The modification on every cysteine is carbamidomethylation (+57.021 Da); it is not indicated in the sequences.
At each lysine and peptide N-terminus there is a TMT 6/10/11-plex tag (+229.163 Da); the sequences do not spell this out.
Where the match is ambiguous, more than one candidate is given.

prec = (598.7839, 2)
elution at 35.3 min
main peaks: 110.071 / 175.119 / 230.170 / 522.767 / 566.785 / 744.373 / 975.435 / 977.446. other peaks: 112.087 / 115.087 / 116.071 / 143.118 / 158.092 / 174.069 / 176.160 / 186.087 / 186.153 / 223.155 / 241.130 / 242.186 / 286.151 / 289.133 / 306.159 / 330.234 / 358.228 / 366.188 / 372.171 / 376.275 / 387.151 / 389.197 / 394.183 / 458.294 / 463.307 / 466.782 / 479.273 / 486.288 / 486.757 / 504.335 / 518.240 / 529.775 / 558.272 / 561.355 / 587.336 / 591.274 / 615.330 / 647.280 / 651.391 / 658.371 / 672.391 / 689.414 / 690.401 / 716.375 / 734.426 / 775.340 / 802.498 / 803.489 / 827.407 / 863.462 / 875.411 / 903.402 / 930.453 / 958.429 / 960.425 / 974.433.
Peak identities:
| m/z | ion |
|---|---|
| 112.087 | immonium R-NH3 |
| 158.092 | y1-NH3 |
| 175.119 | y1 |
| 230.170 | tag ion |
| 289.133 | y2-NH3 |
| 306.159 | y2 |
| 330.234 | a1 |
| 358.228 | b1 |
| 389.197 | y3-CH4SO |
| 458.294 | a2 |
| 486.288 | b2 |
| 518.240 | y4-CH4SO |
| 566.785 | precursor-CH4SO²⁺ |
| 587.336 | a3 |
| 615.330 | b3 |
| 647.280 | y5-CH4SO |
| 716.375 | a4 |
| 744.373 | b4 |
| 775.340 | y6-CH4SO |
| 827.407 | b5-CH4SO |
Sequences that fit:
#1 QQEEM[Oxidation]MR | 95%
#2 QQEEMM[Oxidation]R | 5%
The doubt is over which residue is modified.
PTMs: oxidation on M5; Theoretical neutral mass: 1195.5528 Da; Error: +0.3 ppm; Explained intensity: 55%; Bonds covered: 6 of 6; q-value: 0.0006; Taxon: Homo sapiens; Neutral mass: 1195.553 Da; Residues the ladder does not order: none

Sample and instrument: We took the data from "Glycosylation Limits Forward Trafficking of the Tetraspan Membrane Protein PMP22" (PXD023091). The sample was obtained from Homo sapiens. The sample: strain: HEK293; material: cell lysate; treatment: anti-myc co-immunoprecipitation (PMP22 bait); extract: anti-myc immunoprecipitate; method: TMT 6-plex, MudPIT LC-MS/MS. Digestion of the proteins employed trypsin. Fragmentation by HCD.